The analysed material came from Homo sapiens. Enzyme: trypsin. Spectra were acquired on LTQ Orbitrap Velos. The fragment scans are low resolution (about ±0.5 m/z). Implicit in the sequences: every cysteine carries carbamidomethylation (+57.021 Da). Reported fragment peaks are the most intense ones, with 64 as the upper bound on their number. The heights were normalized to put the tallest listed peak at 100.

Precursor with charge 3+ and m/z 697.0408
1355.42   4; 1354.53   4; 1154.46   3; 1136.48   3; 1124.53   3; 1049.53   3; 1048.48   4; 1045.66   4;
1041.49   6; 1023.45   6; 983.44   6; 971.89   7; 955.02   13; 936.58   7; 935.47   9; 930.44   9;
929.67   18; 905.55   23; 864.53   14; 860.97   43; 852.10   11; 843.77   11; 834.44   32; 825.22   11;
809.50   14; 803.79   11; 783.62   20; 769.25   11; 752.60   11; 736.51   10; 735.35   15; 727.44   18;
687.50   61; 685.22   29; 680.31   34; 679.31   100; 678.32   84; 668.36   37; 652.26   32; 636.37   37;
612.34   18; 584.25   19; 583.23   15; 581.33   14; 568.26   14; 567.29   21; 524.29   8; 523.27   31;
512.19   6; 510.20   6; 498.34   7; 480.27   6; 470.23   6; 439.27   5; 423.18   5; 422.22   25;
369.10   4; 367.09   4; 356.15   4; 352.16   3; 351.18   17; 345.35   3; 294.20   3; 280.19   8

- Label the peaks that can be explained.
  280.19: y2 +VR(+6), 351.18: y3 +A, 422.22: y4 +A, 523.27: y5 +T, 636.37: y6 +I, 735.35: y7 +V, 864.53: y8 +E, 935.47: y9 +A, 1048.48: y10 +L, 752.60: y15^2, 685.22: b6, 1041.49: b10, 1154.46: b11 +L, 1354.53: b13 +AE, 678.32: b13^2, 727.44: b14^2 +V, 834.44: b16^2 +IT, 905.55: b18^2 +AA, 955.02: b19^2 +V, 1023.45: b10-H2O, 512.19: b10-H2O^2, 1136.48: b11-H2O, 860.97: b17-H2O^2, 352.16: y3+i, 423.18: y4+i, 524.29: y5+i, 1355.42: b13+i

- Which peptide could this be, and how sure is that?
  ETPEEVAADVLAEVITAAVR(+6)
Est. probability: 0.99

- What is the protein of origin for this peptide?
  A-kinase anchor protein 8 (AKAP8, O43823), residues 568 to 587.